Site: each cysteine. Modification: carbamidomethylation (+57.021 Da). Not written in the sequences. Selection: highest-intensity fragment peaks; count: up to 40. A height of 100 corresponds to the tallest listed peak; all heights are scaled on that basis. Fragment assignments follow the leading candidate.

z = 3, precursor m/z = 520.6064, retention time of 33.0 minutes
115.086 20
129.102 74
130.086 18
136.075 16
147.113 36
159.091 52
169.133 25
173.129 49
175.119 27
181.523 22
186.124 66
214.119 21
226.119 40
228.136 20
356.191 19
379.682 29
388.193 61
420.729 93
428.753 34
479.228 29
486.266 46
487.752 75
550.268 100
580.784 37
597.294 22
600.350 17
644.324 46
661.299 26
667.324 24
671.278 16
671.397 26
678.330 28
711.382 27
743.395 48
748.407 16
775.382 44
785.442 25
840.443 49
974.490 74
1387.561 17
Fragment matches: 147.113: y1, 479.228: y4, 550.268: y5, 678.330: y6, 775.382: y7, 388.193: y7²⁺, 600.350: b5, 671.397: b6, 785.442: b7, 129.102: y1-H2O, 130.086: y1-NH3, 486.266: y5-CH4SO, 661.299: y6-NH3, 711.382: y7-CH4SO, 356.191: y7-CH4SO²⁺, 379.682: y7-NH3²⁺
Candidate sequences:
  MKLNLANPQAGM(ox)QK: high, 99%
Mods: oxidation on M12; Precursor mass error: +0.9 ppm; Intensity explained: 40%; Bonds covered: 7 of 13; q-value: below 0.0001; Protein match: Ribosomal protein RPS6 (TGRH88_009220, A0A7J6KCE7); Residues: 59-72; Taxon: Toxoplasma gondii; Measured neutral mass: 1558.797 Da

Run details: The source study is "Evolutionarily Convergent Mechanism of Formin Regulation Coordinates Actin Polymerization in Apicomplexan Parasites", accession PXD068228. Sample organism: Toxoplasma gondii ME49. Sample conditions: strain: ME49; extract: in-gel tryptic digest. Digestion of the proteins employed trypsin. Measured on Orbitrap Eclipse.